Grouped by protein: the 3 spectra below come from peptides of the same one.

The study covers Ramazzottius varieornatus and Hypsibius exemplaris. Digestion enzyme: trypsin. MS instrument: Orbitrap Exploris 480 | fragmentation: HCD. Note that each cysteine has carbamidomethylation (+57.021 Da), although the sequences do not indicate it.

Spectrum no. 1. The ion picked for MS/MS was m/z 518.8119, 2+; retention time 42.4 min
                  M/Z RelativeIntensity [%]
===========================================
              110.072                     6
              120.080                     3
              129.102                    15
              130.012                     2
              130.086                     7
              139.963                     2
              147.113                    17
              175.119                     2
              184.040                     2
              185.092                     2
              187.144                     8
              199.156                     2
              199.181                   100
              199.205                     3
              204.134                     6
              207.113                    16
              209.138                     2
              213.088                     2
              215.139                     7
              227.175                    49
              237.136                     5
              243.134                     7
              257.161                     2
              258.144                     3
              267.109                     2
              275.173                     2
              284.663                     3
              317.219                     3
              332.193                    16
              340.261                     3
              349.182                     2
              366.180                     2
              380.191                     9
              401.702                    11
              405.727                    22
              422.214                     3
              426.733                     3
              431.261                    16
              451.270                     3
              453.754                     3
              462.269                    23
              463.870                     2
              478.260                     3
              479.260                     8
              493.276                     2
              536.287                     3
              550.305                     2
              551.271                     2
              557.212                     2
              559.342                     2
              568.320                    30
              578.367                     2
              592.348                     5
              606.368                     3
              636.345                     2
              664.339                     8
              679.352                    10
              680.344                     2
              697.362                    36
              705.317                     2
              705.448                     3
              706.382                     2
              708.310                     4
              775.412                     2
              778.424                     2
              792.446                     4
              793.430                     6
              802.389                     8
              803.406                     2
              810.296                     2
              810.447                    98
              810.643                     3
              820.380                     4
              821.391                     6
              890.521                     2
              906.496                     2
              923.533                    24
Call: LLLEHVGQK
Estimated probability: 99%
Peak labels:
- 199.18: a2
- 810.45: y7
- 227.18: b2
- 697.36: y6
- 568.32: y5
- 923.53: y8
- 462.27: y8 2+
- 405.73: y7 2+
- 147.11: y1
- 332.19: y3
- 431.26: y4
- 129.10: y1-H2O
- 679.35: y6-H2O
- 380.19: int(LEH)
- 479.26: int(LEHV)
- 215.14: int(LE-CO)
- 130.09: y1-NH3
- 243.13: int(LE)
- 110.07: imm. H
- 237.14: int(HV)
- 284.66: y5 2+
- 258.14: y2-NH3
- 340.26: b3
- 453.75: y8-NH3 2+
- 422.21: int(HVGQ)
- 267.11: int(EH)
- 493.28: int(LLEH)
- 275.17: y2
- 349.18: y6 2+
- 209.14: int(HV-CO)
- 366.18: int(EHV)
- 257.16: y2-H2O

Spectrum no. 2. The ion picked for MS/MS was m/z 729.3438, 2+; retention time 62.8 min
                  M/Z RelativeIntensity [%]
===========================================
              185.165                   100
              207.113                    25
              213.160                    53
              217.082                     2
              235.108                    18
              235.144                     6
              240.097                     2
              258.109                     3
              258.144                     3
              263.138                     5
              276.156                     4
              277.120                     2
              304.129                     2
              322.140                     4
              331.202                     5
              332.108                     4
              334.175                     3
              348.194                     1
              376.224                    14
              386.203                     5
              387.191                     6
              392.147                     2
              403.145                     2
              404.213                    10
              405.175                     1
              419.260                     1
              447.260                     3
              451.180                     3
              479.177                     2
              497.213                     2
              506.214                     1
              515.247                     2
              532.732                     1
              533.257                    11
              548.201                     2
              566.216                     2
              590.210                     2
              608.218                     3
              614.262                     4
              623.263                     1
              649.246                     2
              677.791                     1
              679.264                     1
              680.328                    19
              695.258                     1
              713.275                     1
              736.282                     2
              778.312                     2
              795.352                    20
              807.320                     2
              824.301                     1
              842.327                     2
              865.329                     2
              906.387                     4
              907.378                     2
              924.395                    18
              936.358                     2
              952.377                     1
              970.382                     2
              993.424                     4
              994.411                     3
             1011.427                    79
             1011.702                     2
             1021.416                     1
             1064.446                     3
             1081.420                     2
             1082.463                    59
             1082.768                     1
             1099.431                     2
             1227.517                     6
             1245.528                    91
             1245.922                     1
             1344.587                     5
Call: LVYASEDFEQEK
Estimated probability: 99%
Peak labels:
- 185.17: a2
- 1245.53: y10
- 1011.43: y8
- 1082.46: y9
- 213.16: b2
- 207.11: int(YA-CO)
- 795.35: y6
- 680.33: y5
- 924.40: y7
- 235.11: int(YA)
- 376.22: b3
- 533.26: y4
- 404.21: y3
- 235.14: int(VY-CO)
- 1227.52: y10-H2O
- 387.19: y3-NH3
- 386.20: y3-H2O
- 263.14: int(VY)
- 1344.59: y11
- 993.42: y8-H2O
- 276.16: y2
- 322.14: int(YAS)
- 906.39: y7-H2O
- 332.11: int(SED)
- 614.26: y10-H2O 2+
- 258.11: int(EQ)
- 1064.45: y9-H2O
- 258.14: y2-H2O
- 334.18: int(VYA)
- 451.18: int(YASE)
- 447.26: b4
- 217.08: int(SE)
- 497.21: y8-H2O 2+
- 515.25: y4-H2O
- 240.10: int(EQ-H2O)
- 304.13: int(YAS-H2O)
- 403.15: int(ASED)
- 392.15: int(EDF)
- 277.12: int(FE)
- 479.18: int(SEDF)
- 623.26: y10 2+
- 532.73: y9-H2O 2+
- 405.18: int(FEQ)
- 506.21: y8 2+

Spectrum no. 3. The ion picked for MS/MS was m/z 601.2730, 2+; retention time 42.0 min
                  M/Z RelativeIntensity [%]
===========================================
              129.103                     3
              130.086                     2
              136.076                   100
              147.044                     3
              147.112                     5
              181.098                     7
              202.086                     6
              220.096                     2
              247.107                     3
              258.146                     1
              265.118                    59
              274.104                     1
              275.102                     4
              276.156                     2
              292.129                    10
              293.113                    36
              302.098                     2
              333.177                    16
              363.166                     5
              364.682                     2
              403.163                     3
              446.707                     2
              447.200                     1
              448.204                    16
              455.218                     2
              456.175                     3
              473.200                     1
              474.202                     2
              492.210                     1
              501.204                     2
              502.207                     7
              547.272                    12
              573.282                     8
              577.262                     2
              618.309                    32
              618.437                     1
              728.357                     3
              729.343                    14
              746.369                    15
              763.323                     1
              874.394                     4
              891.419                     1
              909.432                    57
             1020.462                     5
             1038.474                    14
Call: YEYQAVDGEK
Estimated probability: 99%
Peak labels:
- 136.08: imm. Y
- 265.12: a2
- 909.43: y8
- 293.11: b2
- 618.31: y6
- 448.20: y4
- 333.18: y3
- 746.37: y7
- 1038.47: y9
- 729.34: y7-NH3
- 547.27: y5
- 292.13: int(YQ)
- 363.17: int(YQA)
- 1020.46: y9-H2O
- 147.11: y1
- 275.10: b2-H2O
- 728.36: y7-H2O
- 129.10: y1-H2O
- 456.18: b3
- 302.10: int(DGE)
- 364.68: y7-H2O 2+
- 446.71: y8-NH3 2+
- 455.22: y8 2+
- 130.09: y1-NH3
- 276.16: y2
- 891.42: y8-H2O
- 492.21: int(EYQA)
- 258.15: y2-H2O

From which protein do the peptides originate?
glutathione transferase (RvY_16447-1, A0A1D1VZB8, Ramazzottius varieornatus).

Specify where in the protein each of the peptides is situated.
LLLEHVGQK (25-33), YEYQAVDGEK (34-43), LVYASEDFEQEK (113-124).

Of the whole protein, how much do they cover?
The protein has 219 residues and they cover 31 of them (14%).